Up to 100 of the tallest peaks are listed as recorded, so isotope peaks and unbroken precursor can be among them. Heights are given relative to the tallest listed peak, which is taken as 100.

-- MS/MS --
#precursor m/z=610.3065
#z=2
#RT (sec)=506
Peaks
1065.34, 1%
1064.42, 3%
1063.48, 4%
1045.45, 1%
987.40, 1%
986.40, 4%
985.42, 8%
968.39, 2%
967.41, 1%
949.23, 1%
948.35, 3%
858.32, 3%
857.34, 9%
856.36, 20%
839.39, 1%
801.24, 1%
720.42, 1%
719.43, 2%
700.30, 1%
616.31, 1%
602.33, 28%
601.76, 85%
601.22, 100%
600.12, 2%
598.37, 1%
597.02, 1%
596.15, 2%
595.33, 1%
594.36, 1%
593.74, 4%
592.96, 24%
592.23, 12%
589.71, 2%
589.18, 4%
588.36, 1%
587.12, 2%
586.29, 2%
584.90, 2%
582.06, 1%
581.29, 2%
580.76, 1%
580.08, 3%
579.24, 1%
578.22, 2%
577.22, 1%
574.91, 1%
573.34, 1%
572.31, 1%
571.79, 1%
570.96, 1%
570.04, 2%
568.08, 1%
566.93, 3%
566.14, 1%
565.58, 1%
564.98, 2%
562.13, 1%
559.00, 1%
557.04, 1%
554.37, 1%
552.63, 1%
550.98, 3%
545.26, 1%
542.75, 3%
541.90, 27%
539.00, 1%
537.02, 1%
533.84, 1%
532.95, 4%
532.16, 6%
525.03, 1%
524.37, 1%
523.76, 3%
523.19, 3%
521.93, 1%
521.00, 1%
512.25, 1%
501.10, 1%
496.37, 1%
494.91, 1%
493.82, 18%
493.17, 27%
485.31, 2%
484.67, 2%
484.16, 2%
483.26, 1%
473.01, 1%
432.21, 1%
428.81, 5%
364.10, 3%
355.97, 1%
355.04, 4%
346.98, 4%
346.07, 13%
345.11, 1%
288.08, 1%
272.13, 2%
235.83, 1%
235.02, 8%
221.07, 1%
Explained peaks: 235.02 = b2, 346.07 = b3-H2O, 364.10 = b3, 428.81 = y7++, 493.17 = y8++, 541.90 = y9++, 601.22 = precursor-H2O++, 719.43 = y6, 720.42 = y6 iso1, 856.36 = y7, 857.34 = y7 iso1, 948.35 = b8, 949.23 = b8 iso1, 968.39 = y8-NH3, 985.42 = y8, 986.40 = y8 iso1
Likeliest peptide: HPEHFSGRPR
Match probability: 99%
Competing matches: none found
Monoisotopic mass: 1218.6006 Da
Error: -1.8 ppm
Protein match: Fibronectin (FN1, P02751)
Location: 1484-1493
Protein's organism: Homo sapiens
Observed mass: 1218.598 Da
Peptide ends: one end was not made by the enzyme
Residues whose order the peaks leave open: F5-R8, P9-R10

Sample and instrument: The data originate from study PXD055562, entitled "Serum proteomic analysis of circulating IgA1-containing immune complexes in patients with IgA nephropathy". In terms of species, the sample is from Homo sapiens. Protease: trypsin. Instrument used: LTQ Orbitrap Velos. Fragment masses are of low resolution, good to about 0.5 m/z.